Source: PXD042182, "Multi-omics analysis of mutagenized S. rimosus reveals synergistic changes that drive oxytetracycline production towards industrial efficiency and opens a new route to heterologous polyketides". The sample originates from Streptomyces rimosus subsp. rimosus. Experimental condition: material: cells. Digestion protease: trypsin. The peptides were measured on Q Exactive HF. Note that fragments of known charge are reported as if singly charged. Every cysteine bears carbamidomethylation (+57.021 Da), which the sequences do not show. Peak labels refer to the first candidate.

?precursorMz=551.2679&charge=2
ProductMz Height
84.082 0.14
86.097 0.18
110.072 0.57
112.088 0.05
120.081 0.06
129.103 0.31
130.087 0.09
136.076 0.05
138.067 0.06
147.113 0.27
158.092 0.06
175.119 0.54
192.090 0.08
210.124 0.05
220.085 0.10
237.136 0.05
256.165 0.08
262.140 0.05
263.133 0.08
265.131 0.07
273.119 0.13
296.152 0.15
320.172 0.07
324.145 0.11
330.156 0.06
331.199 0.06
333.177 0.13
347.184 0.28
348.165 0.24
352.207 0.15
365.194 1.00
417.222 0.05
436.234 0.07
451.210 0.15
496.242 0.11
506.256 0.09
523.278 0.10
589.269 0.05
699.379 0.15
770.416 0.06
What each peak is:
175.119: y1 +R
417.222: y4 +AGN
589.269: y6 +GD
256.165: b3 +AAL
158.092: y1-NH3
86.097: L/I immonium
112.088: R-NH3 immonium
Peptide candidates:
#1 AALDAAGDAGNR	good, 90%
Molecular formula: C43H72N16O18 | Monoisotopic mass: 1100.5210 Da | Explained intensity: 16% | Bonds covered: 4 of 11 | Protein match: Mycothiol S-conjugate amidase (mca1, A0ABY3Z157) | Organism: Streptomyces rimosus | Neutral mass: 1100.521 Da | Order not shown by the fragments: A1-L3, D4-A6, G7-D8, A9-N11